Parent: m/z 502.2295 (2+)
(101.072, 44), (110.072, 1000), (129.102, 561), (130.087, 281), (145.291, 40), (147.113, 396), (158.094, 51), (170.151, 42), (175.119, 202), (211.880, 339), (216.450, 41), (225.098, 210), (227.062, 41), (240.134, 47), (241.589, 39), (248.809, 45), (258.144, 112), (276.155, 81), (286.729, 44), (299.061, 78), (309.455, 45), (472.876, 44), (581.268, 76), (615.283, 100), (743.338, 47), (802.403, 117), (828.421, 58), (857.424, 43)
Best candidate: HSIQDM(ox)EK 0.99
Modifications: oxidation on M6
Elemental formula: C40H66N12O16S
Calculated monoisotopic mass: 1002.4440 Da
Precursor error: +0.4 ppm
Intensity explained: 65%
Bonds covered: 4 of 7
From protein: Chromosome partition protein Smc (smc, P51834)
Taxon: Bacillus subtilis
Annotated peaks: 147.113 = y1, 276.155 = y2, 225.098 = b2, 581.268 = b5, 129.102 = y1-H2O, 130.087 = y1-NH3, 258.144 = y2-H2O, 101.072 = immonium Q, 110.072 = immonium H

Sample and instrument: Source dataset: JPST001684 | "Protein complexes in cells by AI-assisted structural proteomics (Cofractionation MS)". The sample material stems from Bacillus subtilis subsp. subtilis str. 168. Experimental condition: strain: 168. Digest: trypsin. Recorded on Q Exactive.